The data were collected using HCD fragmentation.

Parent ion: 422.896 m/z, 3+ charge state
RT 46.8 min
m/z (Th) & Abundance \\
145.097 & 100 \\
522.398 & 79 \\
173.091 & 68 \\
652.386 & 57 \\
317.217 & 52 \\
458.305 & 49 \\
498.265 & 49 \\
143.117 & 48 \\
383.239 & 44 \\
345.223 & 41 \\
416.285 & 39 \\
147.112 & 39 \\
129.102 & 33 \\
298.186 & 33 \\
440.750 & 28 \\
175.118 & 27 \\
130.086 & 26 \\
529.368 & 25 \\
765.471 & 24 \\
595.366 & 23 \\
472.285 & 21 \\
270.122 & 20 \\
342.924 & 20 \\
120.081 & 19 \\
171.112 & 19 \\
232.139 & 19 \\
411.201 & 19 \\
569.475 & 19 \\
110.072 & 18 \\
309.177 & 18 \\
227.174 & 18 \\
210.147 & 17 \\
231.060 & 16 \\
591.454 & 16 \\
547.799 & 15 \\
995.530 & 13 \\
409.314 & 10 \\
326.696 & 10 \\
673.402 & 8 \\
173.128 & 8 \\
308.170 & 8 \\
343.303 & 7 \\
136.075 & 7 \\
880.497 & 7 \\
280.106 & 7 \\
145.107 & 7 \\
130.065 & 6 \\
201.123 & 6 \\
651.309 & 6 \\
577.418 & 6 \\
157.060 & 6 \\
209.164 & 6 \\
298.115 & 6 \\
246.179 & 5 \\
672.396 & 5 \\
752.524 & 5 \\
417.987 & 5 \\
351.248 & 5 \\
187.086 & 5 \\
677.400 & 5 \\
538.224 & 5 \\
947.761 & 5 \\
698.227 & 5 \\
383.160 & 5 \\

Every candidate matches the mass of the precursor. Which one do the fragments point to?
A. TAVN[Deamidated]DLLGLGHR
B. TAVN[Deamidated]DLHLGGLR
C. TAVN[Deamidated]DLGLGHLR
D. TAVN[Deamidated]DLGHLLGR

(D)
The number of matched b and y ions is 11 for A, 12 for B, 13 for C and 16 for D.

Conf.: near certain, 99%
Assigned peaks: {"immonium H": 110.072, "int(AV-CO)": 143.117, "a2": 145.097, "int(AV)": 171.112, "b2": 173.091, "y1": 175.118, "int(LL)": 227.174, "int(N[Deamidated]D)": 231.060, "y2": 232.139, "y5²⁺": 298.186, "int(LGH)": 308.170, "y6²⁺": 326.696, "y3": 345.223, "y7²⁺": 383.239, "y8²⁺": 440.750, "y4": 458.305, "y9²⁺": 498.265, "y10²⁺": 547.799, "y5": 595.366, "y6": 652.386, "y7": 765.471, "y8": 880.497, "y9": 995.530}